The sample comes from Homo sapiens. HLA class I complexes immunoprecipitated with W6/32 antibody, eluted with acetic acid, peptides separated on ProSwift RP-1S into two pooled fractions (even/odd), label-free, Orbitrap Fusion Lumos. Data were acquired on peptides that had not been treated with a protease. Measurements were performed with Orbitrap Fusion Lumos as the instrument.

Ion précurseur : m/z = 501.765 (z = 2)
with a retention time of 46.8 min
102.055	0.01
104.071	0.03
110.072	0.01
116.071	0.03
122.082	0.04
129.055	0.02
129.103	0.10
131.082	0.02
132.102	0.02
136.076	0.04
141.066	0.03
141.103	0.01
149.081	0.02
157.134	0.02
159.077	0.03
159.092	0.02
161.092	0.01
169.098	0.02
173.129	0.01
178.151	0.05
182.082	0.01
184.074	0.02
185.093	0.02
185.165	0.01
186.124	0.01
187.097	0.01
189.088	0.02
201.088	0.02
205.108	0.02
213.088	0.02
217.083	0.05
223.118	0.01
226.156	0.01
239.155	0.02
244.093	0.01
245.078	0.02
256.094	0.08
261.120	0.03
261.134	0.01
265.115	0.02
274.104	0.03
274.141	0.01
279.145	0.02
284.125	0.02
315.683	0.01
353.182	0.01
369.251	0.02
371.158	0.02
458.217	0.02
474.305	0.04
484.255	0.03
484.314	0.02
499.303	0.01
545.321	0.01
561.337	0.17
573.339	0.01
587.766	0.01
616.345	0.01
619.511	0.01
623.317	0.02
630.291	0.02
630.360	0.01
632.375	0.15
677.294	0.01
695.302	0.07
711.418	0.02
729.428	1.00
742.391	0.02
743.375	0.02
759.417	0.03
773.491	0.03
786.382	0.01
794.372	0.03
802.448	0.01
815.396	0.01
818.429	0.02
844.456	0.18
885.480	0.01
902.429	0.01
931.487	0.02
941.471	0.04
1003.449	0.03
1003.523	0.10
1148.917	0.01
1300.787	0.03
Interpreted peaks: 474.305 [y4] | 561.337 [y5 +S] | 632.375 [y6 +A] | 729.428 [y7 +P] | 844.456 [y8 +D] | 931.487 [y9 +S] | 159.077 [b2 +AS] | 274.104 [b3 +D] | 371.158 [b4 +P] | 711.418 [y7-18] | 141.066 [b2-18] | 256.094 [b3-18] | 131.082 [a2] | 141.103 [int. PA-28] | 169.098 [int. PA] | 185.093 [int. DP-28] | 213.088 [int. DP] | 284.125 [int. DPA]
Hits:
1. ASDPASSLRV (prob. 0.99)
Modified residues: none; Molecular formula: C41H71N13O16; Backbone bonds with an ion: 6 of 9; Protein: RalBP1-associated Eps domain-containing protein 1 (REPS1, Q96D71); Location: 661-670; Organism: Homo sapiens; Order taken from the database: S7-V10
Another precursor seems to contribute: DEWKAIQN [z=2] - 245.078 [b2] | 261.120 [y2] | 573.339 [y5] | 630.291 [b5] | 743.375 [b6] | 759.417 [y6]